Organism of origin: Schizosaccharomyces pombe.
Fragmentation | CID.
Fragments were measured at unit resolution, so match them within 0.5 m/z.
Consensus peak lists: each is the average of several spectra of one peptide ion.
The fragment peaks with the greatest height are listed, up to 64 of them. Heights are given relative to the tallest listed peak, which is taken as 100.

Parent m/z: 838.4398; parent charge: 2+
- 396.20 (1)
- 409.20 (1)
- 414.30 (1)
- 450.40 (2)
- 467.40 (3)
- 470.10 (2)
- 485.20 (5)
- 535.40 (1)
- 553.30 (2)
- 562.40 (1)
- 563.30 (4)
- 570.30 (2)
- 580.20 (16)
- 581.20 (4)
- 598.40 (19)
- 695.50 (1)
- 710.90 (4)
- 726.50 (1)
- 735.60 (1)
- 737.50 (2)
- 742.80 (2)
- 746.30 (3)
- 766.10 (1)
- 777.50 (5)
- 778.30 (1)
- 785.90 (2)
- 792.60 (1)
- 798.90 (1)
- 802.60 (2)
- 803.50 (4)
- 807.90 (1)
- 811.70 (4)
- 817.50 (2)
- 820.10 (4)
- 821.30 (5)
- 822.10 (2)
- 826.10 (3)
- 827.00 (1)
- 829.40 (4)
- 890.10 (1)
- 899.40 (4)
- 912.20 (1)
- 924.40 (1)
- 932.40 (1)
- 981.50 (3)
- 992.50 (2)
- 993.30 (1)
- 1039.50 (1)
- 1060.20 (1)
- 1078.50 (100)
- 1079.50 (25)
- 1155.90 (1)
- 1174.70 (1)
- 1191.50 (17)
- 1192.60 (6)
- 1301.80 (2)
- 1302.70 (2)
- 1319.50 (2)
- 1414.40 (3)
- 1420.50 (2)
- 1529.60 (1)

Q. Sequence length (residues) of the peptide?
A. It has 15 residues.

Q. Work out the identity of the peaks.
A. 485.20 b5 | 580.20 b6-18 | 598.40 b6 | 710.90 y12(2+) | 737.50 y13-18(2+) | 746.30 y13(2+) | 777.50 y6 | 829.40 prec-18(2+) | 899.40 b9 | 981.50 y8 | 1078.50 y9 | 1079.50 y9+i | 1191.50 y10 | 1192.60 y10+i | 1319.50 y11

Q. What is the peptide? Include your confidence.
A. AIATQIPGFC[+57.0215]ELLDK 99%

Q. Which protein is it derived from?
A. Protein phosphatase PP2A regulatory subunit A (paa1, Q9UT08), residues 303 to 317.